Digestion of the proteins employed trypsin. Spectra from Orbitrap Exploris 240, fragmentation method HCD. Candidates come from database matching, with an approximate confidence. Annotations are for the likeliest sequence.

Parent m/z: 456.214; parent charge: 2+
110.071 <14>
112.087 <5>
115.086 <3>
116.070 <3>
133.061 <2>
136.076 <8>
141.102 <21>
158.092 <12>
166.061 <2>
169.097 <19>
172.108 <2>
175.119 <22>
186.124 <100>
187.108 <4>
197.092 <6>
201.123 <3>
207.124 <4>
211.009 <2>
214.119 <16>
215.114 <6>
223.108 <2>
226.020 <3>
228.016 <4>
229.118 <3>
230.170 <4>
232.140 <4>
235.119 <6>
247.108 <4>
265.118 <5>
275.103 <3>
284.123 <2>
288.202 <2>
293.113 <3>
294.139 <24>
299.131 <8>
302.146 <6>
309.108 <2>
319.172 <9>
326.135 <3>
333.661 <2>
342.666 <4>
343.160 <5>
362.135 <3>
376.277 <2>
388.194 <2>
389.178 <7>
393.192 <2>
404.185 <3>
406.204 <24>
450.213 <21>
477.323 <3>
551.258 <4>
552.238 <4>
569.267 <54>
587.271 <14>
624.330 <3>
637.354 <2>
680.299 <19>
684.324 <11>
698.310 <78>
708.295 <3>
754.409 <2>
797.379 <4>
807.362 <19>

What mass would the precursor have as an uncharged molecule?
Using (m/z − 1.00728) × 2, the mass is 910.413 Da.

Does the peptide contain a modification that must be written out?
The answer is no.

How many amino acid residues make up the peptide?
A total of 8 residues.

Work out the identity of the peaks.
175.12 y1, 232.14 y2, 319.17 y3, 406.20 y4, 569.27 y5, 698.31 y6, 797.38 y7, 214.12 b2, 343.16 b3, 158.09 y1-NH3, 215.11 y2-NH3, 302.15 y3-NH3, 388.19 y4-H2O, 389.18 y4-NH3, 551.26 y5-H2O, 552.24 y5-NH3, 197.09 b2-NH3, 326.14 b3-NH3, 186.12 a2, 201.12 int VE-CO, 229.12 int VE, 265.12 int EY-CO, 275.10 int EY-H2O, 293.11 int EY, 112.09 R-NH3 immonium, 136.08 Y immonium

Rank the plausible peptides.
NVEYSSGR
Assignment confidence: very strong, 99%

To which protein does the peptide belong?
C->U-editing enzyme APOBEC-2 (Apobec2, Q9WV35), residues 58 to 65.

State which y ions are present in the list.
y1, y2, y3, y4, y5, y6 and y7.

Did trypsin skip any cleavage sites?
Zero.

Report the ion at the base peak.
m/z 186.124, ion a2, the first 2 residues (NV), charge 1+, minus CO.